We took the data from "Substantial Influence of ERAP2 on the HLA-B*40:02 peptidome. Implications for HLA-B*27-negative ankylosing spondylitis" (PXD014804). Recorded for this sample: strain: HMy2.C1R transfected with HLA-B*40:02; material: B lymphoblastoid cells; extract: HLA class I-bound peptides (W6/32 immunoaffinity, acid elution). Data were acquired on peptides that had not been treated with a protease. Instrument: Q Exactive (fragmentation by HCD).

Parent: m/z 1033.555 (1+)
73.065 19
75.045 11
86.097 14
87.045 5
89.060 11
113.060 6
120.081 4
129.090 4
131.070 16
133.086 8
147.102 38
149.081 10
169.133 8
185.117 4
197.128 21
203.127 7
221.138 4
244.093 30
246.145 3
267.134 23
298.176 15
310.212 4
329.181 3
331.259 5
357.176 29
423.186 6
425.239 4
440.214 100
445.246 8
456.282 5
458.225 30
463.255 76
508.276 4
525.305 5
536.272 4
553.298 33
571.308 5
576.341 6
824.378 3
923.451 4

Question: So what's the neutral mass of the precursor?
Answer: M = (m/z − 1.00728) × 1 = 1032.548 Da.

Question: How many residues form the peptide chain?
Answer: Length: 9 residues.

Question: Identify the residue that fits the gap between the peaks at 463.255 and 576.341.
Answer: Spacing 113.086 -> leucine or isoleucine (L/I), residue mass 113.084.

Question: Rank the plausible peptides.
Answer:
1. NEITIPVTF (near certain, 99%)

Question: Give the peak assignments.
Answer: [(86.097, "imm. L/I"), (120.081, "imm. F"), (169.133, "internal PV-CO"), (197.128, "internal PV"), (244.093, "b2"), (267.134, "y2"), (298.176, "internal PVT"), (310.212, "internal IPV"), (329.181, "a3"), (357.176, "b3"), (440.214, "b4-H2O"), (445.246, "y4-H2O"), (458.225, "b4"), (463.255, "y4"), (553.298, "b5-H2O"), (571.308, "b5"), (576.341, "y5")]

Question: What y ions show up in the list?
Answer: y2, y4 and y5.

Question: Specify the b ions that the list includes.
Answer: b2, b3, b4 and b5.